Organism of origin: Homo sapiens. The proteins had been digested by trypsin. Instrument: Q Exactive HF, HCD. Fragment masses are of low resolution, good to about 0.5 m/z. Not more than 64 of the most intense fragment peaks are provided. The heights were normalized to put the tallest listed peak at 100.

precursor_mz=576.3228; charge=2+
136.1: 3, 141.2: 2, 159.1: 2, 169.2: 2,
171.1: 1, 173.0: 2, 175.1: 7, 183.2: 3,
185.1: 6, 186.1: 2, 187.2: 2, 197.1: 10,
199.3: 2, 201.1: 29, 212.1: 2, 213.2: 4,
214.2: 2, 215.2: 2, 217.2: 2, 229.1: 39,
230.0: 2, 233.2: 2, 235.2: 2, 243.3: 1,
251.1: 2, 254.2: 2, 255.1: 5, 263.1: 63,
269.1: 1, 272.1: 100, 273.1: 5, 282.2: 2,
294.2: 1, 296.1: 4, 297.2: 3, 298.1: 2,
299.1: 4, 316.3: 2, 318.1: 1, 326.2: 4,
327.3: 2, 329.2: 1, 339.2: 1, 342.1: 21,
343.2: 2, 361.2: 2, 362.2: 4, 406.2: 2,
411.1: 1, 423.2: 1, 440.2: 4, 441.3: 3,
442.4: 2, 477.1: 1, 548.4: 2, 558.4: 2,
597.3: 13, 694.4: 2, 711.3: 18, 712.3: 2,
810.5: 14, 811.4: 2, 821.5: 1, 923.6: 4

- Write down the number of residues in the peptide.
  Residues: 10.

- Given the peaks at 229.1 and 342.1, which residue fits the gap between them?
  With a residue mass of 113.1, leucine or isoleucine (L/I) matches the gap of 113.0.

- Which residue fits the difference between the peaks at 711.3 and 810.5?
  A difference of 99.2 is observed; it matches valine (V), residue mass 99.1.

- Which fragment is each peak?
  y1 175.1, a2 201.1, b2 229.1, y2-H2O 254.2, y2-NH3 255.1, y2 272.1, y5^2 299.1, b3 342.1, y5 597.3, y6-NH3 694.4, y6 711.3, y6 M+1 712.3, y7 810.5, y7 M+1 811.4, y8 923.6

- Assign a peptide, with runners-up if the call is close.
  DLLVNPLDPR
ID confidence: 0.99
Other candidates: nothing close

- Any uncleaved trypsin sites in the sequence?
  No missed sites.

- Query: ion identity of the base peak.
  The signal at m/z 272.1 is annotated y2: the last 2 residues (PR), charge 1+.

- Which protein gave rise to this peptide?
  SRSF protein kinase 2 (SRPK2, P78362), residues 510 to 519.